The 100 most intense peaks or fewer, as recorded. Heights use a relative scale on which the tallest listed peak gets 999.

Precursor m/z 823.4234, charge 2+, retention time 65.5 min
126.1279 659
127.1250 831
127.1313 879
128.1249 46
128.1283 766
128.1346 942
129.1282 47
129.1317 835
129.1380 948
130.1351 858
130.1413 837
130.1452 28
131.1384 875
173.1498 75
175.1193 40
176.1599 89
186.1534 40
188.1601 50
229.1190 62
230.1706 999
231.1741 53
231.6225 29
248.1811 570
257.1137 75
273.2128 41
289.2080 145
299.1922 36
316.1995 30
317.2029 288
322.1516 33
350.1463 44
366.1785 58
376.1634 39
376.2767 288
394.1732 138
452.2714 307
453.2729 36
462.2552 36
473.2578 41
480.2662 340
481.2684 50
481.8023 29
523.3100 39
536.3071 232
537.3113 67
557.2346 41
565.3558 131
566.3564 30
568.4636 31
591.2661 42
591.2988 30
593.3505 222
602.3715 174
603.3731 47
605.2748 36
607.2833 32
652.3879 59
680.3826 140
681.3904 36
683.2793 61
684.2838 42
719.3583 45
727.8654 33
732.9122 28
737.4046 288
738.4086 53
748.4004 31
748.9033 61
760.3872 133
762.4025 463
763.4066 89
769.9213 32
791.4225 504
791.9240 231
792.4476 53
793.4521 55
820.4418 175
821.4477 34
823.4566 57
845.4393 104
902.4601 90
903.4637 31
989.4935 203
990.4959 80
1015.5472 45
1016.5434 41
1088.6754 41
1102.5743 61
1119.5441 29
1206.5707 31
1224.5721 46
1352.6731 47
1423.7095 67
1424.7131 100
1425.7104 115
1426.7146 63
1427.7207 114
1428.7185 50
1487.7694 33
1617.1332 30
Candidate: (tmt)-SYLSGM(ox)PEC(cam)K(tmt)
Posterior probability: 99%
Competing matches: nothing close
Molecular formula: C65[13C]8H118N14[15N]2O22S2
Mass error: +4.0 ppm
Intensity explained: 81%
Backbone bonds with an ion: 8 of 9
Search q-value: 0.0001
Protein: AP-2 complex subunit mu (Ap2m1, P84091)
Taxon: Mus musculus
Measured neutral mass: 1644.832 Da
Assignments: y1 376.2767, y2 536.3071, y4 762.4025, b1 317.2029, b2 480.2662, b3 593.3505, b4 680.3826, b5 737.4046, y5-CH4SO 845.4393, y6-CH4SO 902.4601, y7-CH4SO 989.4935, y8-CH4SO 1102.5743, b2-H2O 462.2552, b6-CH4SO 820.4418, b9-CH4SO 1206.5707, a1 289.2080, a2 452.2714, a3 565.3558, a4 652.3879, parent-CH4SO^2+ 791.4225, whole tag 230.1706, tag reporter 126.1279, tag reporter 127.1250, tag reporter 127.1313, tag reporter 128.1249, tag reporter 128.1283, tag reporter 128.1346, tag reporter 129.1282, tag reporter 129.1317, tag reporter 129.1380, tag reporter 130.1351, tag reporter 130.1413, tag reporter 130.1452, tag reporter 131.1384, whole tag M+1 231.1741, a2 M+1 453.2729, b2 M+1 481.2684, y2 M+1 537.3113, a3 M+1 566.3564, b4 M+1 681.3904, b5 M+1 738.4086, y4 M+1 763.4066, parent-CH4SO^2+ M+1 791.9240, b6-CH4SO M+1 821.4477, y6-CH4SO M+1 903.4637, y7-CH4SO M+1 990.4959

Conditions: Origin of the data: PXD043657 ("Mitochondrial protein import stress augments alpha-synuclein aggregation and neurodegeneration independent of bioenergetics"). The sample derives from Mus musculus. Conditions of this sample: material: spinal cord, Triton X-100 insoluble fraction; extract: 0.5% Triton X-100 insoluble fraction. Proteins were proteolysed with trypsin. Mass spectrometer: Orbitrap Fusion Lumos.